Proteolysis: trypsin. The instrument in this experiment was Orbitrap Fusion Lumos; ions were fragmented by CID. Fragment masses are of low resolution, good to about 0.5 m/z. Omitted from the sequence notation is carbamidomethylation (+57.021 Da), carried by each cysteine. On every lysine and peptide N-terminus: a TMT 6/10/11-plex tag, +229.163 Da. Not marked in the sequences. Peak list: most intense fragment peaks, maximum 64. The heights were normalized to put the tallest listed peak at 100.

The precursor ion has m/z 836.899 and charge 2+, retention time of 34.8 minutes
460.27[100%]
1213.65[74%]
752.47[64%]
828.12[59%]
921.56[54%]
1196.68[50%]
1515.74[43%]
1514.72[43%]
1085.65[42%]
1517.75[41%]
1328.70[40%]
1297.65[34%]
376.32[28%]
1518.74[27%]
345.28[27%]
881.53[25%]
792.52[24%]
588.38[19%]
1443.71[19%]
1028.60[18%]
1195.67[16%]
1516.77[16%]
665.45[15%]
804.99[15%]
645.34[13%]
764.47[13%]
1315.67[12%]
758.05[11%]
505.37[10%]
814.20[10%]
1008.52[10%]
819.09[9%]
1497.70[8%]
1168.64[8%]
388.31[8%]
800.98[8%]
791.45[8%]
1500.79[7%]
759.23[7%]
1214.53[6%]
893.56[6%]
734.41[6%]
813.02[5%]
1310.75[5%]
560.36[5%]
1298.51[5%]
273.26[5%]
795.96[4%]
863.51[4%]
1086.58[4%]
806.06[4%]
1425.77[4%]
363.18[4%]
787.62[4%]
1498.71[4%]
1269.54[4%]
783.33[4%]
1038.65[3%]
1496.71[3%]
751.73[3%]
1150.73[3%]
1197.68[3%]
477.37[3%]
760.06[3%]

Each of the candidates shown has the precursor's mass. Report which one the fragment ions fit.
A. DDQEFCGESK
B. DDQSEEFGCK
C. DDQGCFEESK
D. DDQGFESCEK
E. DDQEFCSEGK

(D)
Ion matches (b and y): 8 for A, 8 for B, 11 for C, 18 for D and 8 for E.

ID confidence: 99%
Matched peaks:
y1 +K	376.32
y2 +E	505.37
y3 +C	665.45
y4 +S	752.47
y5 +E	881.53
y6 +F	1028.60
y7 +G	1085.65
y8 +Q	1213.65
y9 +D	1328.70
b1 +D	345.28
b2 +D	460.27
b3 +Q	588.38
b4 +G	645.34
b5 +F	792.52
b6 +E	921.56
b7 +S	1008.52
b8 +C	1168.64
b9 +E	1297.65
y4-H2O	734.41
y5-H2O	863.51
y8-H2O	1195.67
y8-NH3	1196.68
y9-H2O	1310.75
a3	560.36
a5	764.47
a6	893.56
a9	1269.54
precursor-H2O++	828.12
y7 M+1	1086.58
y8-NH3 M+1	1197.68
y8 M+1	1214.53
b9 M+1	1298.51